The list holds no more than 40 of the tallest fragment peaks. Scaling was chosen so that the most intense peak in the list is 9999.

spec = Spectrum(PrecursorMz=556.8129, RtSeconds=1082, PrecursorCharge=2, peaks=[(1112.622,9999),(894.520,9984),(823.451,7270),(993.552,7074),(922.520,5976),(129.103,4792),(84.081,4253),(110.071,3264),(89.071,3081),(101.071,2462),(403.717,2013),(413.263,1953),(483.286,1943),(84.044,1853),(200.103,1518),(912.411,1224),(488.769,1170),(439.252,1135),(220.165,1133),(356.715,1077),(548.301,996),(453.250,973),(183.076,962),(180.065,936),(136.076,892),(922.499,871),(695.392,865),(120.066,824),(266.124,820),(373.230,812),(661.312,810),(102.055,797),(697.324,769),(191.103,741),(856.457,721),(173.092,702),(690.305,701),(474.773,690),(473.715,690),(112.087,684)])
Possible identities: {"KQRPGQQVAT": "99%"}
Mods: none
Chemical formula: C46H81N17O15
Theoretical neutral mass: 1111.6098 Da
Mass error: +1.3 ppm
Intensity explained: 57%
Bonds covered: 6 of 9
Organism: Homo sapiens
Measured neutral mass: 1111.611 Da
Peak annotations: 894.520 is a(8), 823.451 is b(7), 993.552 is b(9), 922.520 is b(8), 84.081 is imm K-NH3, 101.071 is imm Q, 403.717 is b(7)-NH3++, 413.263 is b(3), 84.044 is imm Q-NH3, 488.769 is b(9)-NH3++, 548.301 is prec-NH3++, 453.250 is b(8)-NH3++, 695.392 is b(6), 120.066 is y(1), 102.055 is y(1)-H2O, 191.103 is y(2), 856.457 is y(8), 173.092 is y(2)-H2O, 112.087 is imm R-NH3

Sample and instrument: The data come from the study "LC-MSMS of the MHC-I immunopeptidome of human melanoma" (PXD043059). The sample analysed here came from Homo sapiens. The sample: extract: MHC class I immunoprecipitated peptides. Prep note: protease digestion skipped. Source instrument: orbitrap.